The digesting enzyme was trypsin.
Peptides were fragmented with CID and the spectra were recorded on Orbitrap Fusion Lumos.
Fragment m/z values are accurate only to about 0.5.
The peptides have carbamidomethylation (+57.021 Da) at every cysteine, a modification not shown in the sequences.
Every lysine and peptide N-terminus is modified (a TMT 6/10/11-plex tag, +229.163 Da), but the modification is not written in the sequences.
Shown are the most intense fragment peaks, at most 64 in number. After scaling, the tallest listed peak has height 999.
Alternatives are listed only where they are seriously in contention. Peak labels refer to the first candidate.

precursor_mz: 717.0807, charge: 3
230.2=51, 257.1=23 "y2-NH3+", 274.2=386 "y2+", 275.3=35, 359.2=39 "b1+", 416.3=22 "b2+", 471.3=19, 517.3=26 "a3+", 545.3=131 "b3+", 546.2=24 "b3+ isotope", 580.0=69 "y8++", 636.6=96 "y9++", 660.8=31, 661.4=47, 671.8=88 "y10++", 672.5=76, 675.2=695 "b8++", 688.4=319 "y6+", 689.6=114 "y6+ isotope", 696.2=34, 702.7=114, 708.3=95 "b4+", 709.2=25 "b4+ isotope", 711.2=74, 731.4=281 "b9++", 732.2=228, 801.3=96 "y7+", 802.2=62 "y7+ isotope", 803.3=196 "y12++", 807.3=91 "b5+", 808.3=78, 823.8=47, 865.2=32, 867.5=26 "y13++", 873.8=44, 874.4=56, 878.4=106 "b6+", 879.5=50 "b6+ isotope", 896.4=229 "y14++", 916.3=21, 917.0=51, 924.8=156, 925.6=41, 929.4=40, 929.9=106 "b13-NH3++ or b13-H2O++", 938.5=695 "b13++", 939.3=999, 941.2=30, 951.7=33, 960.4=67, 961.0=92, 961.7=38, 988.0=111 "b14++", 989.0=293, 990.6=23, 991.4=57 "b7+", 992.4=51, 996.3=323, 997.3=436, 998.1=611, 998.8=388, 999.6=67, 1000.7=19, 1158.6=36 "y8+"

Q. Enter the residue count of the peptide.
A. It has 15 residues.

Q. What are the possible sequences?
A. EGEYVALKLPSTEVR
ID confidence: 99%
Alternatives: none close

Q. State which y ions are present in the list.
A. y2, y6, y7, y8, y9, y10, y12, y13 and y14.

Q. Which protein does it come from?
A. Large ribosomal subunit protein uL2m (rpl2, B1X505), residues 168 to 182.

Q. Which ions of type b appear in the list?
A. b1, b2, b3, b4, b5, b6, b7, b8, b9, b13 and b14.